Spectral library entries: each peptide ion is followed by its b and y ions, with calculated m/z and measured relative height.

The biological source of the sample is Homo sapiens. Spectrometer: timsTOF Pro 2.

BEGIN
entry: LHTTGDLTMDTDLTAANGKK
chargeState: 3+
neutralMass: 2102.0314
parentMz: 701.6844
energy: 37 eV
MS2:
352.20 | 613 [b3]
485.74 | 311 [b9²⁺]
509.78 | 953 [y10²⁺]
510.27 | 453 [b5]
517.31 | 472 [y5]
588.35 | 1000 [y6]
632.81 | 981 [y12²⁺]
651.29 | 821 [b12²⁺]
689.39 | 396 [y7]
738.38 | 425 [b7]
758.35 | 94 [b14²⁺]
802.48 | 745 [y8]
829.39 | 670 [b16²⁺]
839.43 | 340 [b8]
917.51 | 198 [y9]
926.95 | 264 [y18²⁺]
1018.55 | 321 [y10]
1085.49 | 594 [b10]
1133.58 | 377 [y11]
1264.62 | 481 [y12]
1301.57 | 104 [b12]
END

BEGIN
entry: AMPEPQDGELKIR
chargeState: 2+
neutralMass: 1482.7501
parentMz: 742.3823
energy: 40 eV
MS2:
416.30 | 947 [y3]
529.38 | 333 [y4]
715.45 | 903 [y6]
830.47 | 438 [y7]
958.53 | 588 [y8]
1055.58 | 1000 [y9]
1068.47 | 675 [b10]
1281.68 | 728 [y11]
END

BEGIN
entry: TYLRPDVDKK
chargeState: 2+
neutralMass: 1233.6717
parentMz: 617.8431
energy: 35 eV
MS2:
275.21 | 814 [y2]
390.23 | 835 [y3]
534.30 | 1000 [b4]
746.38 | 711 [b6]
845.45 | 113 [b7]
857.48 | 639 [y7]
960.48 | 237 [b8]
1088.57 | 948 [b9]
END

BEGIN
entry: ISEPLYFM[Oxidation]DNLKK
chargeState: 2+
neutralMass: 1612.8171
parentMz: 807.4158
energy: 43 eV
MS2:
427.22 | 961 [b4]
502.33 | 795 [y4]
540.30 | 577 [b5]
617.36 | 410 [y5]
703.37 | 1000 [b6]
764.40 | 680 [y6]
911.47 | 615 [y7]
1074.53 | 551 [y8]
1187.61 | 321 [y9]
1284.67 | 846 [y10]
1339.62 | 256 [b11]
1413.71 | 244 [y11]
END

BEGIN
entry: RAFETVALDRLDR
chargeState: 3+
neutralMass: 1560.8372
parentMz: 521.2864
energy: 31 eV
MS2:
280.17 | 1000 [y4²⁺]
303.16 | 587 [b5²⁺]
337.68 | 826 [y5²⁺]
394.22 | 797 [y6²⁺]
403.23 | 478 [y3]
429.74 | 747 [y7²⁺]
479.28 | 543 [y8²⁺]
504.26 | 565 [b4]
529.80 | 681 [y9²⁺]
559.33 | 391 [y4]
580.31 | 609 [b10²⁺]
594.32 | 522 [y10²⁺]
605.30 | 522 [b5]
667.86 | 536 [y11²⁺]
674.36 | 304 [y5]
694.37 | 536 [b12²⁺]
703.38 | 457 [y12²⁺]
704.37 | 775 [b6]
775.41 | 935 [b7]
957.55 | 370 [y8]
1003.52 | 246 [b9]
1058.60 | 486 [y9]
END

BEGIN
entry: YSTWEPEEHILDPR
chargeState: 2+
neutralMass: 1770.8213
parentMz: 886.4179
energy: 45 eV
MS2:
272.17 | 1000 [y2]
750.43 | 600 [y6]
1105.56 | 484 [y9]
1234.61 | 95 [y10]
1500.66 | 442 [b12]
1608.77 | 631 [y13]
END

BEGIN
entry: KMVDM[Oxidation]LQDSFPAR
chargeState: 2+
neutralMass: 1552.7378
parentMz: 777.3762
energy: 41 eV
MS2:
359.21 | 1000 [b3]
474.24 | 691 [b4]
490.28 | 537 [y4]
577.31 | 561 [y5]
692.34 | 415 [y6]
734.36 | 504 [b6]
820.39 | 211 [y7]
933.48 | 699 [y8]
977.44 | 480 [b8]
1064.48 | 439 [b9]
1080.51 | 203 [y9]
1195.54 | 163 [y10]
1294.61 | 537 [y11]
END

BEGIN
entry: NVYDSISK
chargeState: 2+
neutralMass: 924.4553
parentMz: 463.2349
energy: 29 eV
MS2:
234.14 | 418 [y2]
347.23 | 527 [y3]
434.26 | 139 [y4]
549.29 | 751 [y5]
712.35 | 1000 [y6]
811.42 | 408 [y7]
END

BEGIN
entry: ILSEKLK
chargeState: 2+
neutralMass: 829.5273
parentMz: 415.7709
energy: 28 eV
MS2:
227.18 | 473 [b2]
260.20 | 300 [y2]
388.29 | 617 [y3]
443.25 | 391 [b4]
571.34 | 448 [b5]
604.37 | 802 [y5]
717.45 | 1000 [y6]
END

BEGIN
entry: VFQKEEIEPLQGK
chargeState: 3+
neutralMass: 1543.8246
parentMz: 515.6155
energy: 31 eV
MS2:
252.15 | 441 [b4²⁺]
332.19 | 531 [y3]
375.20 | 514 [b3]
445.28 | 51 [y4]
502.26 | 266 [b8²⁺]
503.30 | 136 [b4]
542.33 | 1000 [y5]
585.82 | 345 [y10²⁺]
632.34 | 322 [b5]
649.85 | 266 [y11²⁺]
671.36 | 294 [b11²⁺]
671.37 | 435 [y6]
723.39 | 604 [y12²⁺]
761.38 | 401 [b6]
784.46 | 215 [y7]
874.47 | 475 [b7]
913.50 | 282 [y8]
1042.54 | 203 [y9]
1170.64 | 367 [y10]
END

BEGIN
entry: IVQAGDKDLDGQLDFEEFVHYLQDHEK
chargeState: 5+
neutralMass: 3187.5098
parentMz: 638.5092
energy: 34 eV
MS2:
341.22 | 500 [b3]
412.26 | 633 [b4]
413.21 | 892 [y3]
414.22 | 617 [b8²⁺]
528.24 | 550 [y4]
528.27 | 783 [b10²⁺]
535.26 | 733 [y8²⁺]
584.30 | 625 [b6]
584.79 | 758 [y9²⁺]
658.33 | 892 [y10²⁺]
677.35 | 1000 [b13²⁺]
722.85 | 450 [y11²⁺]
734.87 | 625 [b14²⁺]
769.38 | 483 [y6]
787.37 | 758 [y12²⁺]
827.43 | 442 [b8]
860.90 | 708 [y13²⁺]
918.42 | 717 [y14²⁺]
932.45 | 633 [y7]
940.51 | 567 [b9]
1055.54 | 75 [b10]
1069.51 | 425 [y8]
1112.56 | 208 [b11]
1125.01 | 483 [y18²⁺]
1168.57 | 342 [y9]
1240.62 | 508 [b12]
END

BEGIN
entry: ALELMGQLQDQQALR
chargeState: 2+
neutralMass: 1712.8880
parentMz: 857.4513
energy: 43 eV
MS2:
314.17 | 557 [b3]
359.24 | 557 [y3]
558.30 | 1000 [b5]
615.36 | 580 [y5]
730.38 | 153 [y6]
858.44 | 565 [y7]
971.53 | 443 [y8]
984.52 | 69 [b9]
1099.55 | 191 [b10]
1156.61 | 672 [y10]
1287.65 | 473 [y11]
1400.73 | 191 [y12]
END

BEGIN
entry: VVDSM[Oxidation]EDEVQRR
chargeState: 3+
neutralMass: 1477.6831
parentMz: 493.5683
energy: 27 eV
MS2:
344.20 | 265 [y5²⁺]
401.71 | 427 [y6²⁺]
558.35 | 419 [y4]
583.27 | 383 [y9²⁺]
640.78 | 1000 [y10²⁺]
690.31 | 336 [y11²⁺]
END

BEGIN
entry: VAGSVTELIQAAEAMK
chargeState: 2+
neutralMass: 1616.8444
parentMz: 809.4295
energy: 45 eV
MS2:
349.19 | 373 [y3]
414.23 | 436 [b5]
478.23 | 555 [y4]
515.28 | 646 [b6]
549.27 | 418 [y5]
620.31 | 1000 [y6]
644.33 | 536 [b7]
748.37 | 673 [y7]
757.41 | 754 [b8]
861.45 | 609 [y8]
870.49 | 200 [b9]
974.53 | 764 [y9]
998.55 | 746 [b10]
1069.59 | 373 [b11]
1103.58 | 491 [y10]
1204.62 | 555 [y11]
1303.69 | 409 [y12]
1340.71 | 491 [b14]
1390.72 | 91 [y13]
1447.75 | 482 [y14]
END